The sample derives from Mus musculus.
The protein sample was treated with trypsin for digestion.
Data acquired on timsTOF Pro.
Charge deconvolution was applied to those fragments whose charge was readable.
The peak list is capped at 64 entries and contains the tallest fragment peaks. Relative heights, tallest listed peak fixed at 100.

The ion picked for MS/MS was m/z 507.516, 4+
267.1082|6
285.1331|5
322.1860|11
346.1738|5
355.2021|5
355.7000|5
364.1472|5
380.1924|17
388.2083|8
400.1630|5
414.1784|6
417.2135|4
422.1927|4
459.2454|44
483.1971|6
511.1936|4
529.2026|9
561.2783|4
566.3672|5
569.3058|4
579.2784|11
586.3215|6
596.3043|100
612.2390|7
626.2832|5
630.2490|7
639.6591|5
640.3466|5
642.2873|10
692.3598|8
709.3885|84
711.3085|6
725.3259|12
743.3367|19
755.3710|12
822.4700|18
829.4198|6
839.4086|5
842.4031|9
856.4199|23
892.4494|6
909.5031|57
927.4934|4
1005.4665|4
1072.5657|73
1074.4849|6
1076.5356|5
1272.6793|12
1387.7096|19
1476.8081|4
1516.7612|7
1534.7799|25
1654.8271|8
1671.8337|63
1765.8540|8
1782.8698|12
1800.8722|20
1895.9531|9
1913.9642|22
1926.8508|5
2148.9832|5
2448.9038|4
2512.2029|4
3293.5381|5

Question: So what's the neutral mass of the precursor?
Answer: The neutral mass is 2026.035 Da, from (m/z − 1.00728) × 4.

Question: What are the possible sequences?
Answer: ILEHFDTVYSILHHFR
Confidence: 99%
Alternatives: none

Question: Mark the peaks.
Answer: 322.19 = y2, 459.25 = y3, 596.30 = y4, 709.39 = y5, 355.20 = y5(2+), 822.47 = y6, 909.50 = y7, 1072.57 = y8, 586.32 = y9(2+), 1272.68 = y10, 1387.71 = y11, 1534.78 = y12, 1671.83 = y13, 1800.87 = y14, 1913.96 = y15, 640.35 = b5, 755.37 = b6, 856.42 = b7, 579.28 = y4-NH3, 692.36 = y5-NH3, 1516.76 = y12-H2O, 1782.87 = y14-H2O, 1895.95 = y15-H2O, 267.11 = int. EH, 285.13 = int. HF, 364.15 = int. FDT, 380.19 = int. LEH, 388.21 = int. LHH, 400.16 = int. HFD, 414.18 = int. EHF, 422.19 = int. HHF, 529.20 = int. EHFD

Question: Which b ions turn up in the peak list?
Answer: b5, b6 and b7.

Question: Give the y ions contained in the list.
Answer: y2, y3, y4, y5, y6, y7, y8, y9, y10, y11, y12, y13, y14 and y15.

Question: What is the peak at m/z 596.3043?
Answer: m/z 596.3043 is labelled y4, which refers to the last 4 residues (HHFR), charge 1+.